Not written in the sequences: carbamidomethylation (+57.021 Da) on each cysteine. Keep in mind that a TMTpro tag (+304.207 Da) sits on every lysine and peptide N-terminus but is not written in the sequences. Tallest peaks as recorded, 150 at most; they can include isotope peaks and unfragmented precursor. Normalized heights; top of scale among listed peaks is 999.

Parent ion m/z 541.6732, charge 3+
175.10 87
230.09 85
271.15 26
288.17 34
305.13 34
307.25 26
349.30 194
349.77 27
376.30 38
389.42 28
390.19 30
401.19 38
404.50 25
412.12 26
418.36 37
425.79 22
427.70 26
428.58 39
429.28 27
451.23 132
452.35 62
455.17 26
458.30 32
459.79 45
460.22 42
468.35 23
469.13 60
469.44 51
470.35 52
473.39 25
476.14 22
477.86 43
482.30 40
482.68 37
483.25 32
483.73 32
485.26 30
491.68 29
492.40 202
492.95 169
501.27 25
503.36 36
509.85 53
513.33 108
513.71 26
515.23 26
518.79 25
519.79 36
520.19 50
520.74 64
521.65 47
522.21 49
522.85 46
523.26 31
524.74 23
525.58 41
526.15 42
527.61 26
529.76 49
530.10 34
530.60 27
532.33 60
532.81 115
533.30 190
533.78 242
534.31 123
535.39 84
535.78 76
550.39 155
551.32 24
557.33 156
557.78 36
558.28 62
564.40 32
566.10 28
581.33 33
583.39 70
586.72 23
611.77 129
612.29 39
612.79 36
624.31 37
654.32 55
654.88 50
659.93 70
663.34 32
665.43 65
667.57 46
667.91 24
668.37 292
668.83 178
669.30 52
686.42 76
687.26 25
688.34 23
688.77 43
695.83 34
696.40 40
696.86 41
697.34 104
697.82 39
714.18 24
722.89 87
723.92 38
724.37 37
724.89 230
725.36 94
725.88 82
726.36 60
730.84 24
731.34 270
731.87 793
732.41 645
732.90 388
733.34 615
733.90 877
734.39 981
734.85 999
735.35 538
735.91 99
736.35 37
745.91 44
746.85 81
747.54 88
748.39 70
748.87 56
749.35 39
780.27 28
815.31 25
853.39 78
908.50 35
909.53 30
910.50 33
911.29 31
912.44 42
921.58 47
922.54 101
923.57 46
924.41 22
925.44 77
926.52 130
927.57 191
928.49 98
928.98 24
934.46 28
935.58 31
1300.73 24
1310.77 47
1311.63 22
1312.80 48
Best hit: AKEEVGLLR
P(correct): 0.90
Also possible: none found
Modifications: only the fixed ones
Molecular formula: C60[13C]14H129N15[15N]4O20
Calculated mass: 1622.0012 Da
Cleavages seen: 7 of 8
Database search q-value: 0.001
Protein's organism: Homo sapiens
Matched peaks: y1 175.10, y4^2+ 230.09, y2 288.17, b1 376.30, y4 458.30, b4^2+ 533.78, y5 557.33, b6^2+ 611.77, b7^2+ 668.83, y6 686.42, y6 isotope 687.26, b8^2+ 724.89

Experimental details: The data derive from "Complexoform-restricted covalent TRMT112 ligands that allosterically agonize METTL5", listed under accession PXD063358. Sample organism: Homo sapiens. Sample details: strain: Ramos; material: cells; extract: streptavidin enrichment of probe-labelled proteins (protein-directed ABPP); method: TMT multiplex, MS3, Orbitrap; multiplexed conditions: DMSO or competitors FWG-1A, FWG-1B, FWG-2A, FWG-2B (50 µM, 3 h) followed by alkyne probes FWG-3A, FWG-3B, FWG-4A, FWG-4B (10 µM, 1 h); fraction: 07. Digestion was done with trypsin. Fragmentation = CID. Fragment m/z values are accurate only to about 0.5.